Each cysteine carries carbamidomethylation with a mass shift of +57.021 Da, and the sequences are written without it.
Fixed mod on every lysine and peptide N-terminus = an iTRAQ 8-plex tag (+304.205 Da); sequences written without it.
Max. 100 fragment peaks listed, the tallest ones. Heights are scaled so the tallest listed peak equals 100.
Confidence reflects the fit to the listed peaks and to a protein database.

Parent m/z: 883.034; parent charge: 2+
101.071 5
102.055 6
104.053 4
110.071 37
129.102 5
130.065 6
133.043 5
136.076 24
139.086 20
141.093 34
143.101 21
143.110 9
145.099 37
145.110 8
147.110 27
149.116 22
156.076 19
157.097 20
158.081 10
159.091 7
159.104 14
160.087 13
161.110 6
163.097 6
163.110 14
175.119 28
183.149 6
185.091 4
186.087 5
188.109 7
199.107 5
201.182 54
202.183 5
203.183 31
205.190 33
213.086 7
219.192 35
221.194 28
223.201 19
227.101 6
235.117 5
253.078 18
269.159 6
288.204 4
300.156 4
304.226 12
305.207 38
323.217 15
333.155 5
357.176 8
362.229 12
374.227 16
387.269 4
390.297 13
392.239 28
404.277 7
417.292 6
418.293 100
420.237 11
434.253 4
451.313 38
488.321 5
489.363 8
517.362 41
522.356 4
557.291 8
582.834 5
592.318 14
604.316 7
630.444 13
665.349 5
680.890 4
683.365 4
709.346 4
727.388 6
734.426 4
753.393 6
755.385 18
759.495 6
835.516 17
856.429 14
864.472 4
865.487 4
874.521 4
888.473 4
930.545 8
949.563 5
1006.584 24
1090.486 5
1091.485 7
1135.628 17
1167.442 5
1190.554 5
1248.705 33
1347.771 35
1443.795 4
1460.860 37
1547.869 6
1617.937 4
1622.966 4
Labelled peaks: 175.12 y1 +R | 288.20 y2 +L | 387.27 y3 +V | 488.32 y4 +T | 835.52 y7 +PHL | 949.56 y8 +N | 1006.58 y9 +G | 1135.63 y10 +E | 1248.71 y11 +I | 1347.77 y12 +V | 418.29 b1 +L | 517.36 b2 +V | 630.44 b3 +I | 759.50 b4 +E | 930.55 b6 +GN | 582.83 b8++ +PH | 680.89 b10-H2O++ | 1460.86 b11-NH3 | 390.30 a1 | 489.36 a2 | 874.52 parent-NH3++ | 300.16 internal IEG | 102.06 immonium E | 110.07 immonium H
Proposed peptide: LVIEGNPHLTVLR (prob. 0.99)
Modified residues: only the fixed ones
Formula: C73[13C]7H137N22[15N]O21
Matched intensity: 32%
Neutral mass: 1764.053 Da
Order taken from the database: P7-H8

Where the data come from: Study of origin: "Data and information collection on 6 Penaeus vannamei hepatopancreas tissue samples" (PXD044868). This one is from Penaeus vannamei. Experimental condition: material: hepatopancreas; treatment: white spot syndrome virus infection; time: 12 h post infection. Proteins were subjected to digestion with trypsin. Spectra from Q Exactive HF.